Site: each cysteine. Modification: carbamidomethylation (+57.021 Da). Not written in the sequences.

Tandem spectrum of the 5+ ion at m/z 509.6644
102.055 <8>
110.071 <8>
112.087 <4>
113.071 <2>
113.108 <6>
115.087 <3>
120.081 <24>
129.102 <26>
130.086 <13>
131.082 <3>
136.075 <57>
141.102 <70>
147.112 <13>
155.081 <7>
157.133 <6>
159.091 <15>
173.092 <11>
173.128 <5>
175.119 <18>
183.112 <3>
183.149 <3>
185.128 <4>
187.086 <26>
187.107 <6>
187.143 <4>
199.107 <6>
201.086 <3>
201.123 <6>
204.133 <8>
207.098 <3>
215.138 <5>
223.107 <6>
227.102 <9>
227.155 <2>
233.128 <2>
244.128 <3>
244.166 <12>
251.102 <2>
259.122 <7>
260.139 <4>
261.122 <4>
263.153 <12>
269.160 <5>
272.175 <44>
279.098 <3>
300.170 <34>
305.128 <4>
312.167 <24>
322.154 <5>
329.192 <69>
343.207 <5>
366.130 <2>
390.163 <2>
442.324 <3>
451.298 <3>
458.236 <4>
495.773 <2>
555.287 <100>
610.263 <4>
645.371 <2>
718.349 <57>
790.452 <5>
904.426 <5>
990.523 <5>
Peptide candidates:
- LAESDKEKYETFIAEYNRPLK (tentative)
Annotated peaks: 136.075 [Imm-Y] | 129.102 [y1-H2O] | 120.081 [Imm-F] | 130.086 [y1-NH3] | 147.112 [y1] | 102.055 [Imm-E] | 157.133 [a2] | 790.452 [y6] | 990.523 [y8] | 112.087 [Imm-R-NH3] | 185.128 [b2] | 495.773 [y8²⁺]
Likely also present: LWYPEPGR (2+), giving 175.119 [y1] | 300.170 [b2] | 329.192 [y3] | 458.236 [y4] | 555.287 [y5] | 718.349 [y6] | 904.426 [y7]

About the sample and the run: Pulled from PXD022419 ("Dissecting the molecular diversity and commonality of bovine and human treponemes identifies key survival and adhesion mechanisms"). Enzyme used for proteolysis: trypsin. Mass spectrometer: Q Exactive.